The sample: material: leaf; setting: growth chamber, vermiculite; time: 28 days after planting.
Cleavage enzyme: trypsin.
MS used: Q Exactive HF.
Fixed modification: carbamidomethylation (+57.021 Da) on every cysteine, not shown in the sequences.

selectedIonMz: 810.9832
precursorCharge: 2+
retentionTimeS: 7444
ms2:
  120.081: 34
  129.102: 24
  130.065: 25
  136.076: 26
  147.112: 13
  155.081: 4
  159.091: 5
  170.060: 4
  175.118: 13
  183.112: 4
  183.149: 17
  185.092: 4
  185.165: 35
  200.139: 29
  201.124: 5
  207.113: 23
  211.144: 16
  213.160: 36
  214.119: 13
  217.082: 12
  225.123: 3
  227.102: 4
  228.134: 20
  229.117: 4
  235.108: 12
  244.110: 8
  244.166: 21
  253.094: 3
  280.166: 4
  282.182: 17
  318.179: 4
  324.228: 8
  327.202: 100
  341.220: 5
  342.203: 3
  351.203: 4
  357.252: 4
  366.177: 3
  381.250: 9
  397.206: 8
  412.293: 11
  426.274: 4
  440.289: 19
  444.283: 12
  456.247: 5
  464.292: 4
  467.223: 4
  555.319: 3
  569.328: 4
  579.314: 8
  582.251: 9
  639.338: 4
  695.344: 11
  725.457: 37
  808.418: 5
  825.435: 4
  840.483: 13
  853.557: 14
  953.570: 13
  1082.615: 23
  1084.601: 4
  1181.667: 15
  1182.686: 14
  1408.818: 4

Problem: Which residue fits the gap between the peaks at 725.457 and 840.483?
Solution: The spacing of 115.026 matches aspartate (D), whose residue mass is 115.027.

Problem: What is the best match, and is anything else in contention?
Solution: IVNLVEIDPLASLPK, probability 0.99

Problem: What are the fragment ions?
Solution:
147.112	y1
244.166	y2
357.252	y3
444.283	y4
725.457	y7
840.483	y8
953.570	y9
1082.615	y10
1181.667	y11
1408.818	y13
213.160	b2
327.202	b3
440.289	b4
129.102	y1-H2O
426.274	y4-H2O
185.165	a2
412.293	a4
183.112	int(SL-H2O)
183.149	int(PL-CO)
200.139	int(NL-CO)
201.124	int(SL)
211.144	int(PL)
214.119	int(VN)
228.134	int(NL)
229.117	int(VE)
282.182	int(PLA)
342.203	int(LVE)
397.206	int(DPLA)
456.247	int(NLVE)

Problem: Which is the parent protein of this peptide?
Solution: U2A'/phosphoprotein 32 family A C-terminal domain-containing protein (LOC100779162, A0A0R0HSC1), residues 100 to 114; the same sequence is also encoded elsewhere (other genes: 2).

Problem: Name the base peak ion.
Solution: What appears at m/z 327.202 is b3, namely the first 3 residues (IVN), charge 1+.

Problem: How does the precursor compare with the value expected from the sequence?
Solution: Computed m/z 810.9822, giving +1.3 ppm error.

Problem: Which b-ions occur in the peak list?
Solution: b2, b3 and b4.